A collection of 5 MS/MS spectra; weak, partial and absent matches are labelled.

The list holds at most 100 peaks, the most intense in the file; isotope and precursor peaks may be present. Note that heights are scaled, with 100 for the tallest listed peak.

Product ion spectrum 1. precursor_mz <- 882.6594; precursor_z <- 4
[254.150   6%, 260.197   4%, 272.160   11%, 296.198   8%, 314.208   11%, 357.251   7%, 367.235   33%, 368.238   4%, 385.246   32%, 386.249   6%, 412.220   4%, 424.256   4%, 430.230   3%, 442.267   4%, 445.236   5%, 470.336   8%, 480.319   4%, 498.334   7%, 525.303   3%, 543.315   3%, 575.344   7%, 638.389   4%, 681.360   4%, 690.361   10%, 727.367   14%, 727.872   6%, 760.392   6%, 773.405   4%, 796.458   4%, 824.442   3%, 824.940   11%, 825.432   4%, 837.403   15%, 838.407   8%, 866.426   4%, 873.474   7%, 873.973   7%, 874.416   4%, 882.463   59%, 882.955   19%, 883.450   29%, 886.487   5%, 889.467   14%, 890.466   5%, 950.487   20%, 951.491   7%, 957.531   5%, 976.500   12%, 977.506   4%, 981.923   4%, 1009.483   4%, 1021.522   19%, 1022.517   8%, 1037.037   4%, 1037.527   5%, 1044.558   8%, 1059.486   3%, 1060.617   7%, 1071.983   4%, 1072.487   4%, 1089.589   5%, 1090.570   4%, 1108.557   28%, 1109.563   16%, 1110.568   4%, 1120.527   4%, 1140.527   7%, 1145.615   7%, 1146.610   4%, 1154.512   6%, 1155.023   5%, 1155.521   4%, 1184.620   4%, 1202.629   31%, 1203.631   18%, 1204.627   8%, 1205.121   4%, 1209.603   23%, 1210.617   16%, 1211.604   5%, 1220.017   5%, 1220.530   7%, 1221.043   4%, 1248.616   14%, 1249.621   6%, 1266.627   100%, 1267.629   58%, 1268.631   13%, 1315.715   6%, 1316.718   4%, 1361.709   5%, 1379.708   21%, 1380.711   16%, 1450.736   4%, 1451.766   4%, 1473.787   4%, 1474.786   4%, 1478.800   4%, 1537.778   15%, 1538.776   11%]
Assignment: GISEDSHLESLQDVGQSAAPTFMISPETVTGTGK, carrying a calcium ion in place of two protons (+37.947 Da) at an undetermined site (about even, 40%) or anything else (about even, 60%)
Annotation: 445.236 [y9(2+)], 889.467 [y9], 890.466 [y9 M+1], 976.500 [y10], 977.506 [y10 M+1], 981.923 [b19(2+)], 1009.483 [y29(3+)], 1071.983 [b21-H2O(2+)], 1072.487 [b21-H2O(2+) M+1], 1089.589 [y11], 1154.512 [b22(2+)], 1155.023 [b22(2+) M+1], 1155.521 [b22(2+) M+2], 1202.629 [y12-H2O], 1203.631 [y12-H2O M+1], 1204.627 [y12-H2O M+2], 1220.017 [b23(2+)], 1450.736 [y14-H2O]

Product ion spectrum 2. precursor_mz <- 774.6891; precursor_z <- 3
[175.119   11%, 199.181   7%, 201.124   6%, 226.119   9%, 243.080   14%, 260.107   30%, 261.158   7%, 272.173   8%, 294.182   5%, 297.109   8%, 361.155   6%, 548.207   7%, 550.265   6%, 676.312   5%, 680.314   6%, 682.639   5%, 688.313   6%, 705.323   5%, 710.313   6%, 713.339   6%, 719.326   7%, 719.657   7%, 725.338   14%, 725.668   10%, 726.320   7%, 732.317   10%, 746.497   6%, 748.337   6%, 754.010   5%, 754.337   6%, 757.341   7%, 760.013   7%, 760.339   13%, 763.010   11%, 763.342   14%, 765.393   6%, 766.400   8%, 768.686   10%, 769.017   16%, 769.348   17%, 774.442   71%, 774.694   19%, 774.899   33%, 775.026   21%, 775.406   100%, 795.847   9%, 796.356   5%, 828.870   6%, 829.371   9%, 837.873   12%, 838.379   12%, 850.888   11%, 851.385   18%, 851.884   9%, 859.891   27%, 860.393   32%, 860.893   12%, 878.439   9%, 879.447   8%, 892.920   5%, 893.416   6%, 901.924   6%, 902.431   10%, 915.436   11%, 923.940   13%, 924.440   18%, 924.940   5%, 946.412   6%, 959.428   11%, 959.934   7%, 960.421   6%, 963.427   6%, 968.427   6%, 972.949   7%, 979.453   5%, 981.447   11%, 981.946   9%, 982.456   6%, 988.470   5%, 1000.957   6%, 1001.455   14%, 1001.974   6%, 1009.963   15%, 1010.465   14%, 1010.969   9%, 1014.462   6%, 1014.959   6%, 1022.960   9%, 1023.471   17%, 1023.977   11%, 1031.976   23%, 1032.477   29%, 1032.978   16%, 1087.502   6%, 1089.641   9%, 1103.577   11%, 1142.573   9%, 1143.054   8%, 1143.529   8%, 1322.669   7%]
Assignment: none found

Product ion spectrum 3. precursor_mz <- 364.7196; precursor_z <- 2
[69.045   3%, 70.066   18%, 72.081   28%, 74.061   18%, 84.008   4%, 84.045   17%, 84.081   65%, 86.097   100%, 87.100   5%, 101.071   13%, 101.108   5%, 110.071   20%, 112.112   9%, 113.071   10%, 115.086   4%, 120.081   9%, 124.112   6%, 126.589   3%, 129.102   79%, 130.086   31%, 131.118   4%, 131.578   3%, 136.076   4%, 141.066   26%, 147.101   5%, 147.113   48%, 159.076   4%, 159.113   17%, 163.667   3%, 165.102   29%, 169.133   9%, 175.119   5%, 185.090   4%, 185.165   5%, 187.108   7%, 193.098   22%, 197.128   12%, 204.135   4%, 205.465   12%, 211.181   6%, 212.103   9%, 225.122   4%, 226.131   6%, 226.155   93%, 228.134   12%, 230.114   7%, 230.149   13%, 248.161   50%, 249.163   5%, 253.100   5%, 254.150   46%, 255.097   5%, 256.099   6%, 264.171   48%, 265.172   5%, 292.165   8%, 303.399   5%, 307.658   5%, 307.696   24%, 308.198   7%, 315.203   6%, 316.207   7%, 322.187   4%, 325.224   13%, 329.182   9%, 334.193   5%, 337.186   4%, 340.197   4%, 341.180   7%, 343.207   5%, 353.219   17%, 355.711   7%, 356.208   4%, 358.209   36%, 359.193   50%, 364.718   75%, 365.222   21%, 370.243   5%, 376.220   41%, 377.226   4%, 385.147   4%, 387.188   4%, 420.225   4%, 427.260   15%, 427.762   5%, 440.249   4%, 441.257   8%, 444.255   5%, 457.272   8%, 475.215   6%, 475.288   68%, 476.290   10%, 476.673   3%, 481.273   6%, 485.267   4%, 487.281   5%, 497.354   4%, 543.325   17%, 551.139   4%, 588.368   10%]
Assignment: GT[-18.0106]LVQTK (highly likely, 85%) or anything else (less likely, 15%)
Annotation: 72.081 [imm. V], 74.061 [imm. T], 84.045 [imm. Q-NH3], 84.081 [imm. K-NH3], 86.097 [imm. L/I], 87.100 [imm. L/I M+1], 101.071 [imm. Q], 101.108 [imm. K], 113.071 [a2], 129.102 [y1-H2O], 130.086 [y1-NH3], 141.066 [b2], 147.113 [y1], 169.133 [internal-T[-18.0106]L-CO], 197.128 [internal-T[-18.0106]L], 212.103 [internal-QT-H2O], 226.155 [a3], 228.134 [internal-VQ], 230.114 [internal-QT], 230.149 [y2-H2O], 248.161 [y2], 249.163 [y2 M+1], 254.150 [b3], 325.224 [a4], 329.182 [internal-VQT], 353.219 [b4], 355.711 [parent-H2O(2+)], 356.208 [parent-NH3(2+)], 358.209 [y3-H2O], 359.193 [y3-NH3], 364.718 [parent(2+)], 365.222 [parent(2+) M+1], 376.220 [y3], 377.226 [y3 M+1], 457.272 [y4-H2O], 475.288 [y4], 476.290 [y4 M+1], 481.273 [b5], 588.368 [y5]

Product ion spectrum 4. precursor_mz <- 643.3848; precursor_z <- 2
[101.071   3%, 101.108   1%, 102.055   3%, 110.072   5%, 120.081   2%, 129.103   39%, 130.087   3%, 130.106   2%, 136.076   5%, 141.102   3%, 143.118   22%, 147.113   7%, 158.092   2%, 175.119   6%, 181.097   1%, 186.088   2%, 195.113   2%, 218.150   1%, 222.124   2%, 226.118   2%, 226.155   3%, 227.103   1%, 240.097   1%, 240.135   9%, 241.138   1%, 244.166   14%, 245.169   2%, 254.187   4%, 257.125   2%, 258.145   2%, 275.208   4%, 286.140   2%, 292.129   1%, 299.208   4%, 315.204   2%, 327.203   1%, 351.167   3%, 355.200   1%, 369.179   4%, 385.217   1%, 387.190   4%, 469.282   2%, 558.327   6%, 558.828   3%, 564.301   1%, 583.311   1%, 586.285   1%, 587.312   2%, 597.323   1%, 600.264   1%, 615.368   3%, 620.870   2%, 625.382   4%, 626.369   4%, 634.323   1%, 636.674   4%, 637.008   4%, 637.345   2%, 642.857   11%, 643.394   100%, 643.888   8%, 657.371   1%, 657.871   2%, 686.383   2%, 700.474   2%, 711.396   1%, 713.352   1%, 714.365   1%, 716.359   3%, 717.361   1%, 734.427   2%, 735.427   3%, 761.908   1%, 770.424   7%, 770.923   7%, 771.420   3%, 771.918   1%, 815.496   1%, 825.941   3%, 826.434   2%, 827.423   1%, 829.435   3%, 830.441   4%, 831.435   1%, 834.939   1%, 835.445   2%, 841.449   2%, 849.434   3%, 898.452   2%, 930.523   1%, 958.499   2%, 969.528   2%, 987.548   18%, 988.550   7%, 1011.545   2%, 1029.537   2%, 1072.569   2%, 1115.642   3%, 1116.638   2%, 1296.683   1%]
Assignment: [+57.0215]-LKGDDLQAIKK (more likely than not, 75%) or anything else (less likely, 25%)
Annotation: 101.071 [imm. Q], 101.108 [imm. K], 129.103 [y1-H2O], 130.087 [y1-NH3], 130.106 [y1-H2O M+1], 143.118 [a1], 147.113 [y1], 275.208 [y2], 299.208 [b2], 558.327 [y10(2+)], 558.828 [y10(2+) M+1], 586.285 [b5], 700.474 [y6], 815.496 [y7], 827.423 [b7], 898.452 [b8], 930.523 [y8], 969.528 [y9-H2O], 987.548 [y9], 988.550 [y9 M+1], 1011.545 [b9], 1115.642 [y10], 1116.638 [y10 M+1]

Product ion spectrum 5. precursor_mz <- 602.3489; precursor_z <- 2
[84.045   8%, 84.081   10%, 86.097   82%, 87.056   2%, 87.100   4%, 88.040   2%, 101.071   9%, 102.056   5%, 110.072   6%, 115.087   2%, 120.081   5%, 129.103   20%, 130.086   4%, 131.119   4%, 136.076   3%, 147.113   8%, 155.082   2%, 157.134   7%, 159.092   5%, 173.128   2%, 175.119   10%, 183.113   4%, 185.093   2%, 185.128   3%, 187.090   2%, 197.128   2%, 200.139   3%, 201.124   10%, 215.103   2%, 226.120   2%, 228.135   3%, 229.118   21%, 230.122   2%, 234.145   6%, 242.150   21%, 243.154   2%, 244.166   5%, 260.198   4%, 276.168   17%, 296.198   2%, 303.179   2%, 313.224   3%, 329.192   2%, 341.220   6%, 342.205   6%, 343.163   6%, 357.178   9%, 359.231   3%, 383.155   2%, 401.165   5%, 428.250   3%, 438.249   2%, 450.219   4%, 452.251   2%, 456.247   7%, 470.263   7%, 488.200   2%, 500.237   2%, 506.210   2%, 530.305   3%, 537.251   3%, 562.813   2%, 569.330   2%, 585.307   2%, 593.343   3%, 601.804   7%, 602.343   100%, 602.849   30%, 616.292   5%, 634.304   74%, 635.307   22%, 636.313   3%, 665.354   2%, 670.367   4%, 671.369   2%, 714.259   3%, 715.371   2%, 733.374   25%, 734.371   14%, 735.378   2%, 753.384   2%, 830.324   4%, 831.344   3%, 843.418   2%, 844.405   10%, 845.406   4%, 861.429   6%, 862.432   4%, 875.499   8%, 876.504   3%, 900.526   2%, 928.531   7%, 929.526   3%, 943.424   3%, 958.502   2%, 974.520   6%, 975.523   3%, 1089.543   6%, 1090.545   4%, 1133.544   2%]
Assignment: no peptide assigned

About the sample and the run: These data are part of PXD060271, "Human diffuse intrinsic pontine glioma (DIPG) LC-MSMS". The sample was taken from Homo sapiens. Proteolysis was carried out with trypsin. Fragmentation was carried out by HCD, with Q Exactive HF as the instrument.